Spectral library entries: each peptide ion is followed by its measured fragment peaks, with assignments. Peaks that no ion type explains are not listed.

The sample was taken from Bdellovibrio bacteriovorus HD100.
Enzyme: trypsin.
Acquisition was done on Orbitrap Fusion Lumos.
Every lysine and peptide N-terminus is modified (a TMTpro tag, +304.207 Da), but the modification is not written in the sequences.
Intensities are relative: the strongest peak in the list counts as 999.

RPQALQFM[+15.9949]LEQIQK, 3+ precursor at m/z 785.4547
1. 579.377 / 999 y2
2. 451.318 / 960 y1
3. 646.857 / 709 b8++
4. 305.214 / 510 tag ion
5. 692.460 / 483 y3
6. 562.349 / 458 y2-NH3
7. 767.918 / 418 b10++
8. 573.341 / 373 b7++
9. 998.604 / 348 b6
10. 831.948 / 278 b11++
11. 499.805 / 273 b6++
12. 561.368 / 233 y2-H2O
13. 803.492 / 227 y4-NH3
14. 949.560 / 195 y5
15. 820.523 / 154 y4
16. 370.718 / 122 b4-NH3++
Confidence: 99%

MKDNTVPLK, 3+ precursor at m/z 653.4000
1. 661.456 / 999 y3
2. 451.320 / 424 y1
3. 599.840 / 414 b5++
4. 649.374 / 238 b6++
5. 549.316 / 174 b4++
6. 492.295 / 159 b3++
7. 305.214 / 114 tag ion
8. 564.403 / 99 y2
9. 1297.740 / 82 b6
10. 1198.671 / 63 b5
11. 436.255 / 55 b1
12. 760.522 / 55 y4
13. 975.611 / 46 y6
14. 761.978 / 35 y8++
15. 408.261 / 30 a1
16. 331.231 / 27 y3++
Confidence: 99%

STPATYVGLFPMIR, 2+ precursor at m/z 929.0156
1. 1364.737 / 999 y12
2. 392.245 / 473 b1
3. 493.294 / 469 b2
4. 1465.778 / 222 y13
5. 1081.583 / 204 b8
6. 516.294 / 190 y4
7. 833.465 / 177 y7
8. 1194.664 / 168 b9
9. 661.384 / 167 b4
10. 499.267 / 154 y4-NH3
11. 663.361 / 151 y5
12. 762.432 / 144 b5
13. 1095.594 / 143 y9
14. 475.283 / 143 b2-H2O
15. 932.537 / 138 y8
16. 465.299 / 133 a2
17. 925.492 / 129 b6
18. 1024.557 / 128 b7
19. 1196.643 / 104 y10
20. 305.213 / 91 tag ion
21. 920.003 / 84 prec-H2O++
22. 1267.683 / 78 y11
23. 633.387 / 75 a4
24. 364.251 / 68 a1
25. 342.183 / 62 int(PMI)
26. 229.100 / 50 int(PM)
Confidence: 99%